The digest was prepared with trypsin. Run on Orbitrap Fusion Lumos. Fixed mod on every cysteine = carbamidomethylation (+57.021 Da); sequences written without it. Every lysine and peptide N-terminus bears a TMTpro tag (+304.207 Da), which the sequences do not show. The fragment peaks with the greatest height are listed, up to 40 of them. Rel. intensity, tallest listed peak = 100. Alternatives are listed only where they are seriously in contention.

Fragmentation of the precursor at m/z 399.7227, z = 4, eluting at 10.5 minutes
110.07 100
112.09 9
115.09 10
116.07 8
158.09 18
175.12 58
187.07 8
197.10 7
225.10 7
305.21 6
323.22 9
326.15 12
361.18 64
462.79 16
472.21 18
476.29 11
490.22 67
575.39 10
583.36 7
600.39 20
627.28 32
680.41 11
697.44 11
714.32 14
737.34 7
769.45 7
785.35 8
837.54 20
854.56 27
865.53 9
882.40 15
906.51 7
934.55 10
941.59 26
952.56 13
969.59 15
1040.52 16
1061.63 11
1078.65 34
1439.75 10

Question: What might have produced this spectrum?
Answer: RRPPASHEGER
Estimated probability: 99%
Could also be: nothing close

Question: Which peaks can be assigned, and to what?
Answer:
110.07 imm H
490.22 y4
361.18 y3
175.12 y1
627.28 y5
941.59 a6
600.39 b2-17
158.09 y1-17
472.21 y4-18
882.40 y8
969.59 b6
714.32 y6
952.56 b6-17
476.29 b6-18^2
697.44 b3-17
865.53 b5-17
112.09 imm R-17
785.35 y7
187.07 EG internal
225.10 SH internal
197.10 SH-28 internal
305.21 tag ion

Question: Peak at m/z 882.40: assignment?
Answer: Ion: y8. m/z: 882.40. Corresponds to the last 8 residues (PASHEGER), charge 1+.

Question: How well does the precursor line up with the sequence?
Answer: Computed m/z 399.7226, giving +0.3 ppm error.